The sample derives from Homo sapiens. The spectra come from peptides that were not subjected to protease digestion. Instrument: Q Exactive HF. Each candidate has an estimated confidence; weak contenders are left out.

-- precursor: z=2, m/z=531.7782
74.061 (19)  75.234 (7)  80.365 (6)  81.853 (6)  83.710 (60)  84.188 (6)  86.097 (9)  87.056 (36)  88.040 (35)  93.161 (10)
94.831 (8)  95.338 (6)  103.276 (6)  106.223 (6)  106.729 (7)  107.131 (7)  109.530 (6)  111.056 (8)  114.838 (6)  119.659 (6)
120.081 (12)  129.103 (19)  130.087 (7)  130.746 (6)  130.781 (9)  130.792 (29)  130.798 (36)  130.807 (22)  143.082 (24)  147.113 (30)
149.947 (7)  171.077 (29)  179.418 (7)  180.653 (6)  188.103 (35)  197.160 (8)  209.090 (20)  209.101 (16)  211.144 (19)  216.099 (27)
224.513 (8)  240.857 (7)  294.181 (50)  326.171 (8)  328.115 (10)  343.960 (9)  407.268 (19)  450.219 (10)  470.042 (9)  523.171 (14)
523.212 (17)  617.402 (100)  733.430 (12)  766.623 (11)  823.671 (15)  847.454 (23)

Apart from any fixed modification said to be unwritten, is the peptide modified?
Negative.

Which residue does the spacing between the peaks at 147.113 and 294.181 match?
It works out to 147.068, which fits phenylalanine (F) (residue mass 147.068).

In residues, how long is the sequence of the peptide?
It contains 9 residues.

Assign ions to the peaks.
74.061: Imm-T | 86.097: Imm-L/I | 87.056: a1 | 88.040: Imm-D | 120.081: Imm-F | 129.103: y1-H2O | 130.087: y1-NH3 | 147.113: y1 | 188.103: a2 | 216.099: b2 | 294.181: y2 | 326.171: int. DPL | 328.115: int. DDP | 407.268: y3 | 617.402: y5 | 847.454: y7

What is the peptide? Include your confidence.
NTDDPLIFK (confidence 99%)

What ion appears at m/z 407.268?
Assignment for m/z 407.268: y3, i.e. the last 3 residues (IFK), charge 1+.

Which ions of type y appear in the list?
y1, y2, y3, y5 and y7.

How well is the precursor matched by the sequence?
That is an error of +2.4 ppm, since the calculated m/z is 531.7769.

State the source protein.
Adenosine deaminase (ADA, P00813), residues 293 to 301.